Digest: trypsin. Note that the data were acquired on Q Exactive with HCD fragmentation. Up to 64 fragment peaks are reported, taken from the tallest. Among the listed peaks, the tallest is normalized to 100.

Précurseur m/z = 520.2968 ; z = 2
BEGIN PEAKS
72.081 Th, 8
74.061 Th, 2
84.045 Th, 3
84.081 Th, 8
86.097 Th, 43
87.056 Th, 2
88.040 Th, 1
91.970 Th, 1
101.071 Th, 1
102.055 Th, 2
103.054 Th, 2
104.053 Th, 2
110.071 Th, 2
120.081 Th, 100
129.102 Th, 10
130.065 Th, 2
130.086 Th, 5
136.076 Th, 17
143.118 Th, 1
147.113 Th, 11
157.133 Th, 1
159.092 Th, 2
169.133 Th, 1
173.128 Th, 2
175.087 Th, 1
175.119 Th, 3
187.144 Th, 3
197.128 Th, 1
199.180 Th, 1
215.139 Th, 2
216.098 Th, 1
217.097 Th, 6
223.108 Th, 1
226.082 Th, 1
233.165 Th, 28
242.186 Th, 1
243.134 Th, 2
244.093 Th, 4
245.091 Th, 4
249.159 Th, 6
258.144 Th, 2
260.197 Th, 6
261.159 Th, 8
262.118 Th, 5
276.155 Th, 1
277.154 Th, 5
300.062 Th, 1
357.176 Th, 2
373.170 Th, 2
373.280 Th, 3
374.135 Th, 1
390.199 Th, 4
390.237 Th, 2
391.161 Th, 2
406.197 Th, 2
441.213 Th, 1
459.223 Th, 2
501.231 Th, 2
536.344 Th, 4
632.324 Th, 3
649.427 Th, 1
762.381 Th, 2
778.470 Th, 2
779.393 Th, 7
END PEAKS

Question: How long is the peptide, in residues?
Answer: Peptide length = 8 residues.

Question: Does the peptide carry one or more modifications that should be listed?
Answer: Nope.

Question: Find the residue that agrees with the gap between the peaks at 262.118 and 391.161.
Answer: Gap 129.043: glutamate (E), residue mass 129.043.

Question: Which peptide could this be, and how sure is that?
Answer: FNEIYLLK 99%

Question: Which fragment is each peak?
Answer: imm F = 120.081, imm L/I = 86.097, imm Y = 136.076, y1+ = 147.113, y1-H2O+ = 129.102, imm K-NH3 = 84.081, y2+ = 260.197, int(IY-CO) = 249.159, int(IY) = 277.154, b2+ = 262.118, y1-NH3+ = 130.086, y4+ = 536.344, b2-NH3+ = 245.091, int(NE) = 244.093, imm E-H2O = 84.045, y3+ = 373.280, int(EI-CO) = 215.139, imm E = 102.055, b6-H2O+ = 762.381, int(EI) = 243.134, int(NEI) = 357.176, int(EIY) = 406.197, imm N = 87.056, b3+ = 391.161, int(IYL) = 390.237, y6+ = 778.470, b3-NH3+ = 374.135, y5+ = 649.427, y2-H2O+ = 242.186, int(NE-H2O) = 226.082, int(NE-CO) = 216.098